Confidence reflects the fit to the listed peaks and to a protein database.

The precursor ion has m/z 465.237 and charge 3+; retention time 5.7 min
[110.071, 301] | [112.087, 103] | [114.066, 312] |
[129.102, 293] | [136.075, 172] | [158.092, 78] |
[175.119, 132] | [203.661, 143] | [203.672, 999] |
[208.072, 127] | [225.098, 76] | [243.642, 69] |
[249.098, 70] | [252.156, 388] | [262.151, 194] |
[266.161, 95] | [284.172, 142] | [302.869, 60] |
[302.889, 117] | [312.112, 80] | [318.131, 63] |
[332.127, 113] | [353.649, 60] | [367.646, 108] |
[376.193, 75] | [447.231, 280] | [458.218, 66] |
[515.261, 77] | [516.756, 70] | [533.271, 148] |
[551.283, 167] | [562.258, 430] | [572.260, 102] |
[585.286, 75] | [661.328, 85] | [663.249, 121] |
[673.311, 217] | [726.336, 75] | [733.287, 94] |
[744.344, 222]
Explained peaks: y2 +HK 284.17; y3 +C[+71.0371] 458.22; y4 +N 572.26; y5 +T 673.31; y6 +A 744.34; b5 551.28; y1-18 129.10; y2-18 266.16; y6-18 726.34; b5-18 533.27; imm. H 110.07; imm. Y 136.08
Best hit: KAYSTVATNC[+71.0371]HK, high
Mods: propionamide on C10
Chemical formula: C59H96N18O19S
Protein's organism: Mus musculus
Precursor neutral mass: 1392.689 Da
Order taken from the database: K1-T5, H11-K12

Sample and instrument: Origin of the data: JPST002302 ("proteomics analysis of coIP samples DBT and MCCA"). Organism: Mus musculus. Experimental condition: treatment: IgG control pull-down. The digesting enzyme was trypsin. Acquisition: HCD on Q Exactive.